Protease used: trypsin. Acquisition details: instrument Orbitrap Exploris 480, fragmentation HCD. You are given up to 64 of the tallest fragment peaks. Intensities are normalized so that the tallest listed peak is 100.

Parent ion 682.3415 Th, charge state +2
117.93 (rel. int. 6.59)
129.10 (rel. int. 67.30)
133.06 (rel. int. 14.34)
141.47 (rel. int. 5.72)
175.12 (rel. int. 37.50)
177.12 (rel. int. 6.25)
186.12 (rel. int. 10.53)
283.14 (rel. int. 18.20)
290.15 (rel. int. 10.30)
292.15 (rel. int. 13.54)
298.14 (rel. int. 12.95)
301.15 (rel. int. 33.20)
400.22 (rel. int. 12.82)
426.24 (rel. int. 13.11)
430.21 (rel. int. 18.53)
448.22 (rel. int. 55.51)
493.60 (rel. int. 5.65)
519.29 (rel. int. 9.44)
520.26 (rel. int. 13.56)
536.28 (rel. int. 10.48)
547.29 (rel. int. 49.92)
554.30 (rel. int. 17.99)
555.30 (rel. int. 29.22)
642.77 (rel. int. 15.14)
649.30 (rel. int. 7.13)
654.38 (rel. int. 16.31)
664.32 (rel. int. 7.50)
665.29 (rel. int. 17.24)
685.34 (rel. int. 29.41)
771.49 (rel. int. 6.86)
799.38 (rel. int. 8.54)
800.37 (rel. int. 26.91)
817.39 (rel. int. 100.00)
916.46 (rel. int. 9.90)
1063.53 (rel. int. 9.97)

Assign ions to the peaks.
mz,ion
133.06,y1
520.26,y4
649.30,y5
817.39,y7
916.46,y8
1063.53,y9
301.15,b3
448.22,b4
547.29,b5
799.38,y7-H2O
800.37,y7-NH3
283.14,b3-H2O
430.21,b4-H2O
519.29,a5
186.12,int. GK
298.14,int. PAE
426.24,int. PAEK
554.30,int. PAEKQ
685.34,int. PAEKQM

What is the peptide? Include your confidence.
* DGKFVPAEKQMN (0.99)